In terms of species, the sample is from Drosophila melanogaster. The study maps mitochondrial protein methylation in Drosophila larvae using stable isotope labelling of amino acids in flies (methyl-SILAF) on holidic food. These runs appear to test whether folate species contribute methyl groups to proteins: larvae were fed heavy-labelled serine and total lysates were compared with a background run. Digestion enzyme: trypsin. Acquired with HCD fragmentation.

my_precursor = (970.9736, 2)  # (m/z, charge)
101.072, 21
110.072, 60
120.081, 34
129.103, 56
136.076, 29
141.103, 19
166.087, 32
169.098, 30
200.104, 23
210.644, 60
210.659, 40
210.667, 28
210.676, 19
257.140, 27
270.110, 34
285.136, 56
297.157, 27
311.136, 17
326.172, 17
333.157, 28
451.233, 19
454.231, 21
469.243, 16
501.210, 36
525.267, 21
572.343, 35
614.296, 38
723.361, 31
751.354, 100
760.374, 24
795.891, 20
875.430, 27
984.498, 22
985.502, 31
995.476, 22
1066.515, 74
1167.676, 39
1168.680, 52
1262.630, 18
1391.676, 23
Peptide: HFTDIHPFAPVEQAQGF - very strong, 99%
Chemical formula: C91H125N23O25
Protein match: Glycine cleavage system P protein (Gldc, Q9VH09)
Location: 551-567
Species: Drosophila melanogaster
Neutral mass: 1939.933 Da
Order taken from the database: H1-F2, T3-D4, P7-F8, P10-V11, Q15-G16
Peaks accounted for: {"751.354": "b6", "1066.515": "b9", "110.072": "imm H", "285.136": "b2", "614.296": "b5", "501.210": "b4", "120.081": "imm F", "166.087": "y1", "723.361": "a6", "169.098": "int. AP", "333.157": "y3-H2O", "257.140": "a2", "875.430": "y8", "760.374": "b13(2+)", "200.104": "int. QA", "1391.676": "b12", "995.476": "b8", "101.072": "imm Q", "525.267": "int. PVEQA", "454.231": "int. PVEQ", "795.891": "b14(2+)", "141.103": "int. AP-CO", "1262.630": "b11", "326.172": "int. PVE"}